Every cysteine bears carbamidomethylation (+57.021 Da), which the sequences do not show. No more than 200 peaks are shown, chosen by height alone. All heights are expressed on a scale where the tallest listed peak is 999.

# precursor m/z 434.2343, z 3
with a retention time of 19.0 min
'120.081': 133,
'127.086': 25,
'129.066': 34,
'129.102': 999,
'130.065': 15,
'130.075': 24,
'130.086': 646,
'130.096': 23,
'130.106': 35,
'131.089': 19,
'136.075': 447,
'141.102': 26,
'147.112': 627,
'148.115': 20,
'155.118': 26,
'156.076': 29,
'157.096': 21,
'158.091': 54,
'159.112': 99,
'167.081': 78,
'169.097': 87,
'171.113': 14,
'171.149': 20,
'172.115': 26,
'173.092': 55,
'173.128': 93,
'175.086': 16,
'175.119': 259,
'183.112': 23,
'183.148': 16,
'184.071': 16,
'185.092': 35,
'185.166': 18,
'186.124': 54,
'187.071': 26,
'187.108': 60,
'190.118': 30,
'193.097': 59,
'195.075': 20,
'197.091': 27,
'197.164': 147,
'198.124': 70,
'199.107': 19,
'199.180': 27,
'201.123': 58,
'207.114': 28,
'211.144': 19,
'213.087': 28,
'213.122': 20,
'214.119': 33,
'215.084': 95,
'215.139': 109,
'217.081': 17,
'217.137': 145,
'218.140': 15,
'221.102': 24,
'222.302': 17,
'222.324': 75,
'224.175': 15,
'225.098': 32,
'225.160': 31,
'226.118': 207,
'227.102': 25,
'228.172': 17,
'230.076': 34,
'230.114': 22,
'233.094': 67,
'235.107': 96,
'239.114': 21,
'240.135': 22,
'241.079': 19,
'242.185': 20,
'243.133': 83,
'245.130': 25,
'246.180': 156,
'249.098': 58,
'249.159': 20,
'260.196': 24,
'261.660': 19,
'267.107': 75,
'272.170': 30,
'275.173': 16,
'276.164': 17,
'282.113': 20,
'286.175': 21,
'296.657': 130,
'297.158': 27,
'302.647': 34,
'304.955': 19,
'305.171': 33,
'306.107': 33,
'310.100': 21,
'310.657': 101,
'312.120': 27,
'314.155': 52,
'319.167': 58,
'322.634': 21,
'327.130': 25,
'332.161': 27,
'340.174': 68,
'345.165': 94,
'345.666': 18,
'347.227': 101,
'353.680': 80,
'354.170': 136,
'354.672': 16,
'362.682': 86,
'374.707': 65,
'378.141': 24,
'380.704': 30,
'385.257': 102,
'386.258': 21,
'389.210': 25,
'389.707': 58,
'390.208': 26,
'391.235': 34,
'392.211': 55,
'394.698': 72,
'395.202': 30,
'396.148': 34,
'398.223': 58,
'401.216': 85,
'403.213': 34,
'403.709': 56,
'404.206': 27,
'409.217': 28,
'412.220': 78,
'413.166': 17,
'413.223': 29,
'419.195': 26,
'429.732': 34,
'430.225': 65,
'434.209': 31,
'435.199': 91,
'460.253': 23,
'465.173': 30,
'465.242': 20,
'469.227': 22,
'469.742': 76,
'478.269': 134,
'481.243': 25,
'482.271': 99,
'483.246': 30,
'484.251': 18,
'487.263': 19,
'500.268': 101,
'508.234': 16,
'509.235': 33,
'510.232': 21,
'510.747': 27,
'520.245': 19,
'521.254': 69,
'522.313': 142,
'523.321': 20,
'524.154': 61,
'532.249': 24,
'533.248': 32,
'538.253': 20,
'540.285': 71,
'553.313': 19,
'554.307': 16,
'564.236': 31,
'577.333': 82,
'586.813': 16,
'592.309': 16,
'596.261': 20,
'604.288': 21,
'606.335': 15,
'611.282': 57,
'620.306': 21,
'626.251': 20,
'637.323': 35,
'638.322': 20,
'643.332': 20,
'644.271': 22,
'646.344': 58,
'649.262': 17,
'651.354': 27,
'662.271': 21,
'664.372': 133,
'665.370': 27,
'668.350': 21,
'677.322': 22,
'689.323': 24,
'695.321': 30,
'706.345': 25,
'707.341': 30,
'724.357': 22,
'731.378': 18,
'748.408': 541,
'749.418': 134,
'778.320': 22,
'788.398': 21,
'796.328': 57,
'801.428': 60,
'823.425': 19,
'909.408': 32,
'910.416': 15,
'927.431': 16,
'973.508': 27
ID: KIEEHSVMTVK - very high
Theoretical neutral mass: 1299.6857 Da; Matched intensity: 37%; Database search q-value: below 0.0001; Source protein: Cytoplasmic dynein 2 heavy chain 1 (Dync2h1, Q45VK7); Organism: Mus musculus; Precursor neutral mass: 1299.681 Da; Residues the ladder does not order: K1-I2
Marked peaks: y1-H2O at 129.102 | y1-NH3 at 130.086 | y1-NH3 isotope at 131.089 | y1 at 147.112 | y1 isotope at 148.115 | b2-H2O at 224.175 | b2-NH3 at 225.160 | b2 at 242.185 | y2 at 246.180 | b5-NH3++ at 310.657 | b5++ at 319.167 | VMT internal at 332.161 | y3 at 347.227 | b6-H2O++ at 353.680 | b6-NH3++ at 354.170 | b6-NH3++ isotope at 354.672 | b6++ at 362.682 | EEH-H2O internal at 378.141 | y7-H2O++ at 392.211 | EEH internal at 396.148 | y7++ at 401.216 | b7-H2O++ at 403.213 | b7-NH3++ at 403.709 | b7++ at 412.220 | SVMT internal at 419.195 | y4-H2O at 460.253 | b8-NH3++ at 469.227 | y4 at 478.269 | b4-NH3 at 483.246 | b4-NH3 isotope at 484.251 | b4 at 500.268 | IEEH internal at 509.235 | y9-H2O++ at 521.254 | y5 at 577.333 | b5-NH3 at 620.306 | b5 at 637.323 | b5 isotope at 638.322 | y6 at 664.372 | y6 isotope at 665.370 | b6-H2O at 706.345 | b6-NH3 at 707.341 | b6 at 724.357 | y7 at 801.428 | b7 at 823.425

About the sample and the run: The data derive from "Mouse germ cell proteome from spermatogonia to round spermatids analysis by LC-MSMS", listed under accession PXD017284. Derived from Mus musculus. The sample: material: male germ cells; time: round spermatids; fraction: fraction 1. The enzyme used for digestion was trypsin. MS instrument: Q Exactive HF | fragmentation: HCD.